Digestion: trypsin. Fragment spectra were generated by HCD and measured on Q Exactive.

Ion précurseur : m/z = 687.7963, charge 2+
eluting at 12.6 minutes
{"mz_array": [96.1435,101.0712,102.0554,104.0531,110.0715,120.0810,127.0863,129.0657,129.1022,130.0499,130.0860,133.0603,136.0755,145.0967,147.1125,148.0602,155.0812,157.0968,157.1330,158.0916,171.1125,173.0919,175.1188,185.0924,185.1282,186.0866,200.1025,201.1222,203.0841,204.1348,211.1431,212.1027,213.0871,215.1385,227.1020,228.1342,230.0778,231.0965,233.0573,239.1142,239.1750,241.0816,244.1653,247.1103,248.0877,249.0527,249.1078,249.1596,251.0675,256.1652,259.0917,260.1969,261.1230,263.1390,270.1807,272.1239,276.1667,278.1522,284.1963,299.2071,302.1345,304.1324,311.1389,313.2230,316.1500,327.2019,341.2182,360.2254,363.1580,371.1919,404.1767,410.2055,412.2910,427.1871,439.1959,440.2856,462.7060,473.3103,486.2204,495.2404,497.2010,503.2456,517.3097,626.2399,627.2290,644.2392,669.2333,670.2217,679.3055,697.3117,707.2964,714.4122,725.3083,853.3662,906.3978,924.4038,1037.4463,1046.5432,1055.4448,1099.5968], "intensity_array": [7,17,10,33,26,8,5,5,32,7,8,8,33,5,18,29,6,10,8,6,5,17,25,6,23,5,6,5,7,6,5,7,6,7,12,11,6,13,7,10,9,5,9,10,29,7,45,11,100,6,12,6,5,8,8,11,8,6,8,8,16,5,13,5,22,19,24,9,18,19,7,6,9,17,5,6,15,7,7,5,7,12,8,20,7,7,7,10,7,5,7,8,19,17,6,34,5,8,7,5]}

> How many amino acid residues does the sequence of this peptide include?
The peptide has 12 residues.

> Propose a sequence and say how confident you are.
- HTEEEVQAMATE (confidence 0.99)

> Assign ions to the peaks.
101.07: Q immonium
102.06: E immonium
104.05: M immonium
110.07: H immonium
130.05: y1-H2O
148.06: y1
231.10: y2-H2O
239.11: b2
249.11: y2
302.13: y3-H2O
304.13: int MAT
363.16: b6²⁺
427.19: b7²⁺
462.71: b8²⁺
486.22: int EEVQ
497.20: b4
626.24: b5
697.31: a6
707.30: b6-H2O
725.31: b6
853.37: b7
906.40: b8-H2O
924.40: b8
1055.44: b9

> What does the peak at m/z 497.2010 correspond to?
It is b4 at m/z 497.2010: the first 4 residues (HTEE), charge 1+.

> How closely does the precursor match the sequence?
The error is +0.8 ppm relative to the theoretical m/z of 687.7957.

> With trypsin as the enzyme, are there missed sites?
Count: 0.